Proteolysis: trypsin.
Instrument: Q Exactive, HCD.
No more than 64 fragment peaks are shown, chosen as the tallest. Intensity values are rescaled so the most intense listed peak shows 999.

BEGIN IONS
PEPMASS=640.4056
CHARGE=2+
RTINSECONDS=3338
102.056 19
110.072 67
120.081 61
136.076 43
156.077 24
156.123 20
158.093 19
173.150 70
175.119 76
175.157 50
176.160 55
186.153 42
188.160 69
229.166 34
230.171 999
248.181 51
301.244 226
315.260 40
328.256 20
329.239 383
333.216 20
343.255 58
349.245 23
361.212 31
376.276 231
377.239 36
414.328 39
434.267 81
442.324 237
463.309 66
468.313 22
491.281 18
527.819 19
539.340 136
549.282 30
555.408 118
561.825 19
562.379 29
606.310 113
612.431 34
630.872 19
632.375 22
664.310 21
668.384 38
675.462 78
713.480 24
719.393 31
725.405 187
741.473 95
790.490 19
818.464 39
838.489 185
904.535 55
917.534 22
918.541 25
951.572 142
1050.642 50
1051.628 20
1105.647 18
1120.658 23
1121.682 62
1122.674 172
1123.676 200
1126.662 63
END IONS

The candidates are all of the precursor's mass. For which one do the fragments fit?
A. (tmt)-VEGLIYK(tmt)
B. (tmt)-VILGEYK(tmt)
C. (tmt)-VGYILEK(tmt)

Choice B, (tmt)-VILGEYK(tmt). Ion types: b and y; matched: 6 for A, 12 for B and 4 for C.

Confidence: high
Fragment annotation: [(102.056, "imm E"), (136.076, "imm Y"), (230.171, "cleaved tag"), (301.244, "a1"), (329.239, "b1"), (376.276, "y1"), (414.328, "a2"), (442.324, "b2"), (539.340, "y2"), (555.408, "b3"), (612.431, "b4"), (668.384, "y3"), (713.480, "a5"), (725.405, "y4"), (741.473, "b5"), (838.489, "y5"), (904.535, "b6"), (951.572, "y6")]